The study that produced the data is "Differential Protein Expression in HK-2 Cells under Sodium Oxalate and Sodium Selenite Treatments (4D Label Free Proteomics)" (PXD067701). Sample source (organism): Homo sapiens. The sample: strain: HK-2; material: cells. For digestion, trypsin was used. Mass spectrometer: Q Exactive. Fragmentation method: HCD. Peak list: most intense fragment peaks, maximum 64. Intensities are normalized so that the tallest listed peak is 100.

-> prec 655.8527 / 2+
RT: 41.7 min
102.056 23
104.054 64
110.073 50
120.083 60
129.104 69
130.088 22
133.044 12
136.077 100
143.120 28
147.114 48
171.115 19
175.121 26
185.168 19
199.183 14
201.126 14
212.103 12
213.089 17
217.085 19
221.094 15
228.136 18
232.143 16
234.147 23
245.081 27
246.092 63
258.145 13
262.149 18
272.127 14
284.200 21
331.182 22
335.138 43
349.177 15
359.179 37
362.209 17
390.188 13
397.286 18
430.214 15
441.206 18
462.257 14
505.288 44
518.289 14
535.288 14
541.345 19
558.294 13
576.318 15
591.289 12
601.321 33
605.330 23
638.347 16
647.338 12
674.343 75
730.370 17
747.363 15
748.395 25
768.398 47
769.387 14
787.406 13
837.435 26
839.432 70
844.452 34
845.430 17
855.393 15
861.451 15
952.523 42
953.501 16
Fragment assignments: y1 at 147.114, y2 at 234.147, y3 at 362.209, y5 at 518.289, y6 at 605.330, y7 at 768.398, y8 at 839.432, y9 at 952.523, b3 at 246.092, b4 at 359.179, y1-H2O at 129.104, y1-NH3 at 130.088, a4 at 331.182, p-NH3++ at 647.338, imm. M at 104.054, imm. Y at 136.077
Best candidate: GGMLLAYSGVQSK, probability 0.99
Mass error: +15.9 ppm
Matched intensity: 39%
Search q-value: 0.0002
Precursor neutral mass: 1309.691 Da
Specificity: one end was not made by the enzyme